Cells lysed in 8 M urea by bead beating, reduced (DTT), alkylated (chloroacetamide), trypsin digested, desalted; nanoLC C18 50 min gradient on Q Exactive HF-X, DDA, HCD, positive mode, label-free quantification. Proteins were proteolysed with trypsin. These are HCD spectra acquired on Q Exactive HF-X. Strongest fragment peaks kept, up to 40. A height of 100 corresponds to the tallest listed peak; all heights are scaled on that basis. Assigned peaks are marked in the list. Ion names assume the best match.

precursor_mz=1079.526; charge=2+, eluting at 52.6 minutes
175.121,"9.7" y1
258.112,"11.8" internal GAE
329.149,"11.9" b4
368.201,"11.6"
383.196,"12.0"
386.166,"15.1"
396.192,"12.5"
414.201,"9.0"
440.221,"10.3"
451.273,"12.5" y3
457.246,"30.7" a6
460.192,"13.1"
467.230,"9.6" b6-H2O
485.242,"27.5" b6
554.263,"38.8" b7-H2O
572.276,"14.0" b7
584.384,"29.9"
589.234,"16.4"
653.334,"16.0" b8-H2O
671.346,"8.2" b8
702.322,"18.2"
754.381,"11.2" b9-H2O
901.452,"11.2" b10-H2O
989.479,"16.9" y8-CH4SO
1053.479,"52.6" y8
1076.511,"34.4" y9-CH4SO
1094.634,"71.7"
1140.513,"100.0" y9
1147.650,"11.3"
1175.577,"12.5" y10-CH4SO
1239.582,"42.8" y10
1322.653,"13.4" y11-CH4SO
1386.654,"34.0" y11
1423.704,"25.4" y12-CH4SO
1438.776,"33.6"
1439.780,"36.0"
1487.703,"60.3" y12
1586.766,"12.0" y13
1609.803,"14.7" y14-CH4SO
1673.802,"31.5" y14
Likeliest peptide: AGAEGVSVTFVSPNEM[Oxidation]DYLR, 98%
PTMs: oxidation on M16; Formula: C93H144N24O33S; Theoretical neutral mass: 2157.0048 Da; Bonds covered: 10 of 19; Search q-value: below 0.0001; Source protein: DEAD-box ATP-dependent RNA helicase CshA (cshA, A0AB35FXF3); Measured neutral mass: 2157.037 Da